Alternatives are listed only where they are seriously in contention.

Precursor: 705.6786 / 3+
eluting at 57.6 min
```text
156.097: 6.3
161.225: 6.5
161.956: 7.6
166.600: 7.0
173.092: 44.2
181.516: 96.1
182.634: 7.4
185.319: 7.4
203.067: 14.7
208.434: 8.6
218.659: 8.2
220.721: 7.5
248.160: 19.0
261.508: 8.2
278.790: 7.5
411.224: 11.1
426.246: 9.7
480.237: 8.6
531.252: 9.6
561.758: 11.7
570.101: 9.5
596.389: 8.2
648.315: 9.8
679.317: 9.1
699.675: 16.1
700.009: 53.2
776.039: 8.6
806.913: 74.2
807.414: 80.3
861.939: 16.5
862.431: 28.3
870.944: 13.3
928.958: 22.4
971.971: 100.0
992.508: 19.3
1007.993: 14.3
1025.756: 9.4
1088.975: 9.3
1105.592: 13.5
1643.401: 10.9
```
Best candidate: TASDQPC[Carbamidomethyl]LHLASFYLYTK
Probability: 90%
Modified residues: carbamidomethylation on C7
Formula: C96H143N23O29S
Calculated mass: 2114.0143 Da
Precursor error: -0.1 ppm
Intensity explained: 62%
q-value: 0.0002
Identified fragments:
- y2, 248.160
- y3, 411.224
- y8, 992.508
- y9, 1105.592
- y13^2+, 806.913
- y14^2+, 870.944
- y16^2+, 971.971
- y16^3+, 648.315
- b2, 173.092
- y14-H2O^2+, 861.939
- y14-NH3^2+, 862.431
- precursor-H2O^3+, 699.675
- precursor-NH3^3+, 700.009
- int. SD, 203.067
- y13^2+ isotope, 807.414

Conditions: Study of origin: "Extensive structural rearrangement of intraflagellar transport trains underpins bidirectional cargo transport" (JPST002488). Taxonomy: Chlamydomonas reinhardtii. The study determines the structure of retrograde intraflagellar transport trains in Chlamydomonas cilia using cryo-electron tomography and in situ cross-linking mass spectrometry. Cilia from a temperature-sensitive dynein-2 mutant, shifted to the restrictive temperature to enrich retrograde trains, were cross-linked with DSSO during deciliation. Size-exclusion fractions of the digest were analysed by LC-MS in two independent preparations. Proteins were proteolysed with trypsin. These spectra were measured on Orbitrap Eclipse.